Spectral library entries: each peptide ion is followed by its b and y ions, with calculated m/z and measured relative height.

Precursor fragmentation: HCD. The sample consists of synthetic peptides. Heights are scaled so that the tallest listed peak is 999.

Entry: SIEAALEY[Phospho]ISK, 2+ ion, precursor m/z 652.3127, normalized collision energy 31
974.459, 999 y8
201.123, 949 b2
903.422, 909 y7
832.385, 889 y6
719.301, 729 y5
1103.502, 699 y9
590.259, 460 y4
330.166, 450 b3
401.203, 240 b4
234.145, 170 y2
147.113, 130 y1
347.229, 130 y3
416.696, 130 y6++
472.240, 110 b5
452.215, 50 y7++
957.396, 20 b8

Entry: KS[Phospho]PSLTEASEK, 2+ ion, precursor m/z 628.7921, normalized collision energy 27
961.484, 999 y9
296.101, 450 b2
1128.482, 160 y10
664.315, 140 y6
147.113, 110 y1
363.187, 100 y3
434.225, 80 y4
481.245, 80 y9++
777.399, 80 y7
1110.471, 80 b10
276.155, 70 y2
563.267, 60 y5
864.431, 60 y8
823.360, 50 b7

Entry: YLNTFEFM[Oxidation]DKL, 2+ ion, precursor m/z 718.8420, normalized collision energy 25
1160.529, 999 y9
277.155, 679 b2
945.439, 509 y7
798.370, 410 y6
1046.486, 360 y8
669.328, 290 y5
391.198, 240 b3
492.245, 130 b4
522.259, 120 y4
375.224, 90 y3
260.197, 80 y2
580.768, 80 y9++
1273.613, 80 y10
637.310, 50 y10++
639.314, 50 b5
653.295, 40 b10++
768.356, 40 b6
915.425, 30 b7
523.747, 20 y8++
1062.460, 20 b8
1177.487, 20 b9
132.102, 10 y1
473.223, 10 y7++